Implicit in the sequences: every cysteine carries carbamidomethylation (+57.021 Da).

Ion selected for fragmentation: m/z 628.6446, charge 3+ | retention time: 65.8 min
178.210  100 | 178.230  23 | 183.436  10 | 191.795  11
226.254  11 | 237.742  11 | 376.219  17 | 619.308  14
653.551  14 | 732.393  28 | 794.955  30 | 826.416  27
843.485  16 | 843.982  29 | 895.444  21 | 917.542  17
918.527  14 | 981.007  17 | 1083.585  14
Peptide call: YGK(+114.04)SLYYYIQQDTK (90%)
Modified residues: a diglycine remnant of ubiquitin on K3; Calculated mass: 1882.9101 Da; Mass error: +1.0 ppm; Cleavages seen: 4 of 13; Precursor neutral mass: 1882.912 Da; Residues whose order the peaks leave open: Y1-Y6, Q10-K14
Annotation: y6 = 732.393, b6 = 826.416, y7 = 895.444, y5 = 619.308

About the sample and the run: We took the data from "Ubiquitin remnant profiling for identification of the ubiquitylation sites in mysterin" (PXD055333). Sample source (organism): Homo sapiens. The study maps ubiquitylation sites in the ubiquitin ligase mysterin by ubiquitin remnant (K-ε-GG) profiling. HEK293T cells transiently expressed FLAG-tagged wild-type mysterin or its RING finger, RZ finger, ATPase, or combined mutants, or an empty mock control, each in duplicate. Experimental condition: strain: HEK293T; material: cells; genotype: mysterin RING finger mutant (H4014N) overexpression; extract: K-ε-GG ubiquitin remnant peptide enrichment. Digested with trypsin. Setup: Orbitrap Fusion Lumos, HCD.